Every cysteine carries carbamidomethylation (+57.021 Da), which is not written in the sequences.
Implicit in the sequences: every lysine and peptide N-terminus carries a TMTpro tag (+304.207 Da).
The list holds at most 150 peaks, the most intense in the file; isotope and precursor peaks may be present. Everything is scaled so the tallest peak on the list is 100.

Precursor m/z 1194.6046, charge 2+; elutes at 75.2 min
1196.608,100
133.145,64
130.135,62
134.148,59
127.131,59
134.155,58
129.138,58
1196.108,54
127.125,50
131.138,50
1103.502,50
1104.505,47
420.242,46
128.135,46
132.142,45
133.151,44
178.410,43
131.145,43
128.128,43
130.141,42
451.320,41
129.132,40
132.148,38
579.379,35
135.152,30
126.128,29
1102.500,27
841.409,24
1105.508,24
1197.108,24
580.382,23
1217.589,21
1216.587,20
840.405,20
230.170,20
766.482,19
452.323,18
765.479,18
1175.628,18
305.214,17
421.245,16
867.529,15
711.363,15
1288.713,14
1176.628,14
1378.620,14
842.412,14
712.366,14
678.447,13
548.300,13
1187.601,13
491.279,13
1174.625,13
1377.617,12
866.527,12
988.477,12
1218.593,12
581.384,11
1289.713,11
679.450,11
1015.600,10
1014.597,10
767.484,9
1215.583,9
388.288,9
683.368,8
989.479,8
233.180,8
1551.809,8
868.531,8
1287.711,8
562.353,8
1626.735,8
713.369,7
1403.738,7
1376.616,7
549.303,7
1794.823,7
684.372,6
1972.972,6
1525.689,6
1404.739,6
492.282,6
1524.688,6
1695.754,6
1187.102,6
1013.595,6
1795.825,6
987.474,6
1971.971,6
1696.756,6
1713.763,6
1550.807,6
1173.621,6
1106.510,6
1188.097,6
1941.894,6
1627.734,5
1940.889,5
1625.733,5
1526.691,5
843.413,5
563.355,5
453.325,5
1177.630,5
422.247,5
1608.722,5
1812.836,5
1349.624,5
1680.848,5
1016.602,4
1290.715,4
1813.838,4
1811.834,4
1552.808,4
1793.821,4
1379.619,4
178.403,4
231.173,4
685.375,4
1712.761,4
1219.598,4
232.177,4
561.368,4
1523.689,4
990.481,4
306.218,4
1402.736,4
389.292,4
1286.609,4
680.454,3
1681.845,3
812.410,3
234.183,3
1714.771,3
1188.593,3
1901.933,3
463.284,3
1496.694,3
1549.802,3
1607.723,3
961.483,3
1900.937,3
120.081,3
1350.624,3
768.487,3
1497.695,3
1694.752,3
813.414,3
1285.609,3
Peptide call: DAGYEFDICFTSVQK, 99%
PTMs: only the fixed ones; Chemical formula: C95[13C]14H164N20[15N]4O33S; Precursor mass error: -0.8 ppm; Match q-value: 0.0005; Species: Homo sapiens; Observed mass: 2387.195 Da; Order not fixed by the main ion series: none
Peak annotations: 133.145: tag reporter; 130.135: tag reporter; 134.148: tag reporter; 127.131: tag reporter; 134.155: tag reporter; 129.138: tag reporter; 127.125: tag reporter; 131.138: tag reporter; 420.242: b(1); 128.135: tag reporter; 132.142: tag reporter; 133.151: tag reporter; 131.145: tag reporter; 128.128: tag reporter; 130.141: tag reporter; 451.320: y(1); 129.132: tag reporter; 132.148: tag reporter; 579.379: y(2); 135.152: tag reporter; 126.128: tag reporter; 1102.500: b(7); 580.382: y(2) isotope; 840.405: b(5); 452.323: y(1) isotope; 765.479: y(4); 305.214: tag ion; 421.245: b(1) isotope; 711.363: b(4); 712.366: b(4) isotope; 678.447: y(3); 548.300: b(3); 491.279: b(2); 866.527: y(5); 581.384: y(2) 2nd isotope; 679.450: y(3) isotope; 1215.583: b(8); 683.368: a(4); 562.353: y(2)-NH3; 713.369: b(4) 2nd isotope; 549.303: b(3) isotope; 684.372: a(4) isotope; 492.282: b(2) isotope; 1013.595: y(6); 987.474: b(6); 1173.621: y(7); 563.355: y(2)-NH3 isotope; 453.325: y(1) 2nd isotope; 422.247: b(1) 2nd isotope; 685.375: a(4) 2nd isotope; 561.368: y(2)-H2O; 306.218: tag ion isotope; 680.454: y(3) 2nd isotope; 812.410: a(5); 463.284: a(2); 120.081: imm(F); 813.414: a(5) isotope

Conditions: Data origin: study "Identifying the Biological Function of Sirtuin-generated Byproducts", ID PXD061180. The sample derives from Homo sapiens. The peptides come from proteins digested with trypsin. Instrument: Orbitrap Fusion Lumos (fragmentation by HCD).